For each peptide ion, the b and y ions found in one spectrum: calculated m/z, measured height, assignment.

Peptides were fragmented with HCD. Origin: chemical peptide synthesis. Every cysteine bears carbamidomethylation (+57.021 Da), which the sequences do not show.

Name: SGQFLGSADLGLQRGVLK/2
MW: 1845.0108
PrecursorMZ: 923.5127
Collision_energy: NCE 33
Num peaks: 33
145.061 9 b2
147.113 7 y1
260.197 11 y2
273.119 59 b3
416.287 4 y4
420.188 34 b4
492.322 2 y9²⁺
533.272 10 b5
572.388 5 y5
590.293 2 b6
628.870 3 y12²⁺
657.380 11 y13²⁺
677.325 2 b7
700.446 8 y6
713.922 11 y14²⁺
748.362 1 b8
787.457 15 y15²⁺
813.531 4 y7
851.486 2 y16²⁺
863.389 4 b9
870.552 25 y8
879.997 3 y17²⁺
983.636 45 y9
1098.663 19 y10
1169.700 20 y11
1256.732 24 y12
1274.638 2 b13
1313.754 100 y13
1426.838 34 y14
1487.760 2 b15
1573.906 12 y15
1586.828 4 b16
1699.913 2 b17

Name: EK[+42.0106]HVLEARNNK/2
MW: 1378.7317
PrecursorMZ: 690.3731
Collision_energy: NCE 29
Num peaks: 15
147.113 5 y1
300.155 18 b2
375.199 5 y3
437.214 65 b3
536.283 32 b4
540.799 86 y9²⁺
602.337 43 y5
617.320 26 b10²⁺
625.852 28 y10²⁺
649.367 17 b5
731.379 48 y6
778.409 7 b6
844.464 100 y7
943.532 58 y8
1080.591 45 y9

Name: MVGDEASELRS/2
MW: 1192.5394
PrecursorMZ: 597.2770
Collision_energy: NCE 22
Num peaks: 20
231.116 52 b2
262.151 5 y2
288.138 5 b3
375.235 6 y3
403.165 9 b4
482.223 2 y9²⁺
504.278 5 y4
531.757 13 y10²⁺
532.207 5 b5
544.756 16 b10²⁺
591.310 18 y5
603.244 5 b6
662.347 18 y6
690.276 1 b7
791.389 12 y7
819.319 2 b8
906.416 6 y8
932.403 2 b9
963.438 100 y9
1062.506 9 y10

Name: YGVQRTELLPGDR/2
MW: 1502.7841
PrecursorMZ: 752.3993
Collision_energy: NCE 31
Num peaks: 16
175.119 100 y1
221.092 7 b2
320.160 5 b3
444.220 49 y4
474.251 4 b8²⁺
557.304 11 y5
592.823 5 y10²⁺
604.320 7 b5
642.357 4 y11²⁺
670.388 26 y6
799.431 8 y7
834.410 20 b7
900.479 25 y8
947.495 15 b8
1060.579 54 b9
1329.680 59 b12

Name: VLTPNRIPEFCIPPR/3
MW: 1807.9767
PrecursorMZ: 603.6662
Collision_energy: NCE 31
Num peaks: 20
175.119 6 y1
185.116 2 y3²⁺
213.160 28 b2
272.172 3 y2
314.207 7 b3
369.224 24 y3
482.309 8 y4
508.255 4 y8²⁺
642.339 8 y5
681.404 1 b6
699.869 4 y11²⁺
748.396 100 y12²⁺
789.408 7 y6
794.488 2 b7
798.919 79 y13²⁺
855.461 14 y14²⁺
918.450 2 y7
1015.503 8 y8
1020.584 2 b9
1128.587 2 y9

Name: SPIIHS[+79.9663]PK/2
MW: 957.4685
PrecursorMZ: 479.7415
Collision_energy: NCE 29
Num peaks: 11
147.113 44 y1
185.092 69 b2
244.166 91 y2
298.176 63 b3
387.699 20 y6²⁺
411.164 27 y3
436.225 89 y7²⁺
548.223 49 y4
548.319 14 b5
661.307 100 y5
774.391 73 y6

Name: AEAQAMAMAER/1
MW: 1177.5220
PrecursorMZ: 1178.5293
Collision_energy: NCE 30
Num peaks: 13
175.119 80 y1
201.087 11 b2
272.124 9 b3
375.199 8 y3
400.183 12 b4
471.220 27 b5
506.239 12 y4
602.260 28 b6
673.297 34 b7
779.354 8 y7
804.338 21 b8
875.375 17 b9
978.450 100 y9

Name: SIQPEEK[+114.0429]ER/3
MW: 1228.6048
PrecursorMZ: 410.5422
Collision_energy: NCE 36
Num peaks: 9
175.119 62 y1
201.123 25 b2
304.162 42 y2
329.182 8 b3
451.222 11 y6²⁺
546.299 37 y3
675.342 49 y4
804.385 100 y5
901.437 13 y6

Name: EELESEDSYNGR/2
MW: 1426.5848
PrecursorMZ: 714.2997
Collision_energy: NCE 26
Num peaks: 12
259.092 34 b2
346.183 14 y3
372.177 12 b3
464.194 13 y8²⁺
509.247 12 y4
585.257 16 y10²⁺
596.279 19 y5
711.306 29 y6
840.348 28 y7
927.380 100 y8
1056.423 48 y9
1169.507 26 y10

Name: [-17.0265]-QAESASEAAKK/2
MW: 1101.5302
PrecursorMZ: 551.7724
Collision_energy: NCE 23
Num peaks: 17
147.113 27 y1
183.076 10 b2
275.208 19 y2
312.119 33 b3
346.245 9 y3
396.217 69 y8²⁺
399.151 29 b4
417.282 29 y4
460.738 40 y9²⁺
470.188 21 b5
546.325 25 y5
557.220 14 b6
633.357 100 y6
704.394 44 y7
757.300 17 b8
791.426 50 y8
828.337 6 b9

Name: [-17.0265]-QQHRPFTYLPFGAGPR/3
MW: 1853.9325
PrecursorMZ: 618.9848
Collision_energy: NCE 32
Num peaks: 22
175.119 1 y1
267.133 2 b4²⁺
329.193 3 y3
351.190 31 y7²⁺
377.157 3 b3
389.193 7 b6²⁺
400.230 3 y4
407.732 2 y8²⁺
439.717 27 b7²⁺
457.252 27 y5
521.249 22 b8²⁺
533.258 9 b4
577.791 6 b9²⁺
604.320 24 y6
701.373 100 y7
739.899 2 y13²⁺
777.379 2 b6
814.457 5 y8
878.427 8 b7
977.520 2 y9
1041.490 15 b8
1154.574 9 b9